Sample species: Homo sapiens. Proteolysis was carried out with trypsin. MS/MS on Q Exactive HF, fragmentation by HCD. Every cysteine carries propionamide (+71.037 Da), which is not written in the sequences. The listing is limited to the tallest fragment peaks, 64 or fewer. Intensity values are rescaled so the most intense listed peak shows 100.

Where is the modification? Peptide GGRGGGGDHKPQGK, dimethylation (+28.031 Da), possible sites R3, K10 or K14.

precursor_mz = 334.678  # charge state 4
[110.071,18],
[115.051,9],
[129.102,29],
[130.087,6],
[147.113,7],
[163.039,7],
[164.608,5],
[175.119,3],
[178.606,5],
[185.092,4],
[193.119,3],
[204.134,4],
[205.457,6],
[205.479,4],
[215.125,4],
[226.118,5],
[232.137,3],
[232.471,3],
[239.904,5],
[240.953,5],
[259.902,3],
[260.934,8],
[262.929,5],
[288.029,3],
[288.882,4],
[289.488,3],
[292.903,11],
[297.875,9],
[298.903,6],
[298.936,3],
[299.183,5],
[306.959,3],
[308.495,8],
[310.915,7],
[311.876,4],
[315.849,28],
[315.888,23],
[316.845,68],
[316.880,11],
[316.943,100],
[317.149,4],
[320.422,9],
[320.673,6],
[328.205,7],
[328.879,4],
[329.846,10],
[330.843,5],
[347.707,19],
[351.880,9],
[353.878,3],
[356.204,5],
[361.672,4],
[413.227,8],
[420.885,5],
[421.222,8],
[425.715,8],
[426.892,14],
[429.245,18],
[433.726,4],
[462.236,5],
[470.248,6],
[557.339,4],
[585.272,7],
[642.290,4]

Evidence: y9^3 at 308.495, y6^2 at 347.707 and b5 at 413.227. Fits R3. Does not fit K10. y9^3 at 308.495, y6^2 at 347.707 and y4 at 429.245 will fit R3 but will not fit K14. So it is R3: GGR[+28.0313]GGGGDHKPQGK.

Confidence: high, 85%
Assigned peaks:
y1: 147.11
y2: 204.13
y4: 429.25
y4^2: 215.13
y5: 557.34
y6^2: 347.71
y6^3: 232.14
y8^2: 433.73
y8^3: 289.49
y9^2: 462.24
y9^3: 308.50
y13^3: 426.89
y13^4: 320.42
b2: 115.05
b3: 299.18
b4: 356.20
b4^2: 178.61
b5: 413.23
b6: 470.25
b8: 642.29
y1-H2O: 129.10
y1-NH3: 130.09
imm H: 110.07
y13^4 iso1: 320.67